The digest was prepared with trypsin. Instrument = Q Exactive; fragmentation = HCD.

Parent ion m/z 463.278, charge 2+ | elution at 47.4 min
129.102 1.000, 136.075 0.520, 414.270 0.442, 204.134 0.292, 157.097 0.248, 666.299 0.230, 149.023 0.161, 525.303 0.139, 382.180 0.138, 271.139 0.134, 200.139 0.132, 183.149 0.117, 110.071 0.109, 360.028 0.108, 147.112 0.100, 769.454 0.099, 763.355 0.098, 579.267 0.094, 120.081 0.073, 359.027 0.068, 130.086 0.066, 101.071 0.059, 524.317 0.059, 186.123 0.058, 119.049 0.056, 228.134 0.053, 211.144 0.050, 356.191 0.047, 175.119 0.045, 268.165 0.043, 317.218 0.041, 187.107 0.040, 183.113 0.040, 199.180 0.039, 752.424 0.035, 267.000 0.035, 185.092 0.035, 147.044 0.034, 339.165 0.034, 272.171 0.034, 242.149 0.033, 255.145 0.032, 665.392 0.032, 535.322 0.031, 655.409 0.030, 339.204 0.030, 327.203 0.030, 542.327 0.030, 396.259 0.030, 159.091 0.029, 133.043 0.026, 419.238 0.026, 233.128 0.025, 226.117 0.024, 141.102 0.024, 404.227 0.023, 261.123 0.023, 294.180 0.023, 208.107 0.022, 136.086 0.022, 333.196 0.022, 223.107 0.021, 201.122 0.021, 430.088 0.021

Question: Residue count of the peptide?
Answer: Length: 9 residues.

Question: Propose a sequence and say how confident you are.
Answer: GVNLQPIGK
Estimated probability: 0.99
Competing matches: -

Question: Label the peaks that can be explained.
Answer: [(129.10, "a2+"), (414.27, "y4+"), (204.13, "y2+"), (157.10, "b2+"), (525.30, "y5-NH3+"), (271.14, "b3+"), (200.14, "int NL-CO"), (183.15, "int PI-CO"), (147.11, "y1+"), (769.45, "y7+"), (130.09, "y1-NH3+"), (101.07, "immonium Q"), (186.12, "y2-H2O+"), (228.13, "int NL"), (211.14, "int PI"), (356.19, "int NLQ"), (268.17, "int PIG"), (317.22, "y3+"), (187.11, "y2-NH3+"), (752.42, "y7-NH3+"), (242.15, "int LQ"), (655.41, "y6+"), (339.20, "int LQP"), (327.20, "int VNL"), (542.33, "y5+"), (396.26, "y4-H2O+"), (226.12, "int QP")]

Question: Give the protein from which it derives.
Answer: Nucleolar protein 2 (DASC09_056310, A0AAV5QTS0, Saccharomycopsis crataegensis), residues 325 to 333.

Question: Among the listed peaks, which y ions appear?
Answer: y1, y2, y3, y4, y5, y6 and y7.

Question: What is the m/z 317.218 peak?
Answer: The peak at m/z 317.218 comes from y3+, that is, the last 3 residues (IGK), charge 1+.